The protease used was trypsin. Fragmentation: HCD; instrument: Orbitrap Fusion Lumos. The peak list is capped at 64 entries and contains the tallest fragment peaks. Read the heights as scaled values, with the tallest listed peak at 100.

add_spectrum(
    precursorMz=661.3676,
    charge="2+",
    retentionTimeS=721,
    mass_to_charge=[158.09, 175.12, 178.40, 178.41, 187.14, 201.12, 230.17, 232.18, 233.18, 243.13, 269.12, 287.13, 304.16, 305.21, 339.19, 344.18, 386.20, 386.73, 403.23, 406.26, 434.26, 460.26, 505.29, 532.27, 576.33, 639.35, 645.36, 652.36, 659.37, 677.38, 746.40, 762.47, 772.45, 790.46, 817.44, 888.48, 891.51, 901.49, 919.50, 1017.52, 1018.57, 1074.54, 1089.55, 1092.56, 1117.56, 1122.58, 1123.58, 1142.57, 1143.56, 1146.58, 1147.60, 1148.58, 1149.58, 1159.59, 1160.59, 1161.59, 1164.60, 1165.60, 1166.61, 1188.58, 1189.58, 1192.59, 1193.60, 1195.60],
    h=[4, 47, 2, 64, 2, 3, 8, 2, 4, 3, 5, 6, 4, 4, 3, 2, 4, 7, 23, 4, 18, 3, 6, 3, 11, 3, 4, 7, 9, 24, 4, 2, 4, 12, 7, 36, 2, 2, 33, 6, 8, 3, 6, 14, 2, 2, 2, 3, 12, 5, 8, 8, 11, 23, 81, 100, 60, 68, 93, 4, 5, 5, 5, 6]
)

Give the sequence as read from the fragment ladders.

The precursor at m/z 661.3676 with charge 2+ has a neutral mass of 1320.721 Da.

Here is the y series, read from the C-terminus and starting from water plus a proton (19.018):
y1 175.12: +156.10 = R
y2 304.16: +129.04 = E
y3 403.23: +99.07 = V
y4 532.27: +129.04 = E
y5 645.36: +113.09 = L/I
y6 746.40: +101.04 = T
y7 817.44: +71.04 = A
y8 888.48: +71.04 = A
Intact peptide (MH+) less the final y ion: 433.25 = E with the terminal +304.21

In the b series, reading runs from the N-terminus and begins at a proton (1.007):
b1 434.26: +433.25 = E with the terminal +304.21
b2 505.29: +71.03 = A
b3 576.33: +71.04 = A
b4 677.38: +101.05 = T
b5 790.46: +113.08 = L/I
b6 919.50: +129.04 = E
b7 1018.57: +99.07 = V
Going from the last b ion to the whole peptide (MH+ minus water): 285.15 = a gap (could be E + R, or V + W, in either order)

The peptide in the match is (+304.21)-EAATLEVER, at 1320.721 Da by calculation. Caveat: nothing in these steps tells L from I.

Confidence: firm, 99%
Fragment matches: 158.09 is y1-17, 175.12 is y1, 287.13 is y2-17, 304.16 is y2, 305.21 is cleaved tag, 344.18 is TLE internal, 386.20 is y3-17, 403.23 is y3, 406.26 is a1, 434.26 is b1, 505.29 is b2, 532.27 is y4, 576.33 is b3, 645.36 is y5, 652.36 is p-18^2, 659.37 is b4-18, 677.38 is b4, 746.40 is y6, 762.47 is a5, 772.45 is b5-18, 790.46 is b5, 817.44 is y7, 888.48 is y8, 891.51 is a6, 901.49 is b6-18, 919.50 is b6, 1018.57 is b7